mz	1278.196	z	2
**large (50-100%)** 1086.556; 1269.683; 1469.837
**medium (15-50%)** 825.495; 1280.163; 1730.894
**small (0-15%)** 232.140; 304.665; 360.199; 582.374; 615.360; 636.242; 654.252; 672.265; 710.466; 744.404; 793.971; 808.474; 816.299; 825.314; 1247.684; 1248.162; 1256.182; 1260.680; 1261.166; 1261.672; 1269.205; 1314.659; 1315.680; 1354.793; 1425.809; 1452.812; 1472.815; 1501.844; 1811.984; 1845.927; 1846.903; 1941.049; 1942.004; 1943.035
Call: RVVINKDTTTIIDGVGEEAAIQGR (confidence 90%)
Mods: none
Molecular formula: C108H187N33O38
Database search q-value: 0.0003
Observed mass: 2554.377 Da
Ion assignments:
232.140,y2
360.199,y3
582.374,b5
615.360,y6
710.466,b6
744.404,y7
808.474,b7-NH3
825.495,b7
1086.556,y11
1269.205,precursor-H2O++
1269.683,precursor-NH3++
1314.659,y13
1354.793,b12
1452.812,b13-NH3
1469.837,b13
1730.894,y17
1811.984,b17
1845.927,y18
1941.049,b18

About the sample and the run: Protease: trypsin. Peptides were fragmented with HCD and the spectra were recorded on Q Exactive.